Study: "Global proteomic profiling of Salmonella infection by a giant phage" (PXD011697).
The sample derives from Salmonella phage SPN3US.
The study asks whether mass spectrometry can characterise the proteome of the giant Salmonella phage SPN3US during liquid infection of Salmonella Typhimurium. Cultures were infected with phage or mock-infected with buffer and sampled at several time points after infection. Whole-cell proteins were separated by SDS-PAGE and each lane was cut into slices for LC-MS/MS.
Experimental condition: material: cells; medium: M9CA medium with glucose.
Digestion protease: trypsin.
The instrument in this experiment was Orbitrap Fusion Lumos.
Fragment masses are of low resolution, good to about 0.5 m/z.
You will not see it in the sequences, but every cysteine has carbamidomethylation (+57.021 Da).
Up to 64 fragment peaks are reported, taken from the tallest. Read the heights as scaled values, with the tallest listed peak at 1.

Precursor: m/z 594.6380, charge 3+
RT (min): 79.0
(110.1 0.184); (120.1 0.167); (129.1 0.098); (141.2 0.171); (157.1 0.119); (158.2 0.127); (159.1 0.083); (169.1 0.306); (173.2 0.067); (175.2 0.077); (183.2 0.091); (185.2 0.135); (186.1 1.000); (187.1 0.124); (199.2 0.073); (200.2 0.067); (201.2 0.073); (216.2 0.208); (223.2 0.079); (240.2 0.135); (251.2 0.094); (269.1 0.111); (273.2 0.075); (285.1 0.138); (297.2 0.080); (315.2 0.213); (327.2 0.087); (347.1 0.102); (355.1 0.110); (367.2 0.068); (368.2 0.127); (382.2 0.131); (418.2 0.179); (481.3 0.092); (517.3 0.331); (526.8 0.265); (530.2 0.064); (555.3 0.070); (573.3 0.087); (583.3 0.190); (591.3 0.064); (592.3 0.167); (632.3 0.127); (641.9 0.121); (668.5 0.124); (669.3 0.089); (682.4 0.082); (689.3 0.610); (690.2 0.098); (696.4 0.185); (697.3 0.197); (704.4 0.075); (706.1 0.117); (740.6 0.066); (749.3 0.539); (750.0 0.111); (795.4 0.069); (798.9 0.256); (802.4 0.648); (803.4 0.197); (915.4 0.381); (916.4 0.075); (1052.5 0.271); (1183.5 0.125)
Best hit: ANVSQVMHIIGDVAGRD (0.99)
Modifications: none
Bond coverage: 13 of 16
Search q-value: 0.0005
Observed mass: 1780.892 Da
Order not fixed by the main ion series: A1-N2, G15-D17
Fragment annotation: {"Imm-H": 110.1, "b(2)-NH3": 169.1, "b(2)": 186.1, "y(2)-NH3": 273.2, "b(3)": 285.1, "y(3)": 347.1, "b(4)-NH3": 355.1, "y(4)": 418.2, "y(5)": 517.3, "y(10)^2": 526.8, "y(11)-H2O^2": 583.3, "y(11)^2": 592.3, "y(6)": 632.3, "y(12)^2": 641.9, "y(7)": 689.3, "y(7) M+1": 690.2, "y(13)^2": 706.1, "y(14)-H2O^2": 740.6, "y(14)^2": 749.3, "y(15)^2": 798.9, "y(8)": 802.4, "y(8) M+1": 803.4, "y(9)": 915.4, "y(9) M+1": 916.4, "y(10)": 1052.5, "y(11)": 1183.5}